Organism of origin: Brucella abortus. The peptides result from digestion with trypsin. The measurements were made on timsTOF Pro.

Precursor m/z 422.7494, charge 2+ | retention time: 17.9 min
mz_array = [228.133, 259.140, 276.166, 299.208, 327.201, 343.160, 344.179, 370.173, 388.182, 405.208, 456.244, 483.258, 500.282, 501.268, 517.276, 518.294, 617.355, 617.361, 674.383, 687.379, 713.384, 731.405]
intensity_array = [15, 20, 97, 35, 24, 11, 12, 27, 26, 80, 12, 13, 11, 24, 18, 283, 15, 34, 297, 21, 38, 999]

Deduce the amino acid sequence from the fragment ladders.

The precursor sits at m/z 422.7494 with charge 2+, so the neutral mass is 843.484 Da.

From a start of water plus a proton (19.018), the y ions read from the C-terminal end:
y2 276.166: +257.148 = maybe E + K, or R + T; order not shown
y3 405.208: +129.042 = E
y4 518.294: +113.086 = L/I
y5 617.361: +99.067 = V
y6 674.383: +57.022 = G
y7 731.405: +57.022 = G
From the last y ion to the whole peptide (MH+): 113.09 = L/I

Starting from a proton (1.007), the b series reads from the N-terminus:
b(n) 228.133: +227.126 = maybe A + R, or L/I + N, or Q + V; order not shown
b(n) 327.201: +99.068 = V

The steps fix LGGVLE[gap 257.148], where a mass stands for residues that they leave open. I and L are not distinguished.

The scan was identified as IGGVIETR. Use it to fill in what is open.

The gap of 257.148 is TR, calculated 257.149.
Whole peptide: calculated 843.481 Da, measured 843.484.

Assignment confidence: 99%
Marked peaks:
b3 228.133
y2-17 259.140
y2 276.166
a4 299.208
b4 327.201
IET internal 344.179
y3-17 388.182
y3 405.208
y4-18 500.282
y4-17 501.268
y4 518.294
y5 617.361
y6 674.383
y7-18 713.384
y7 731.405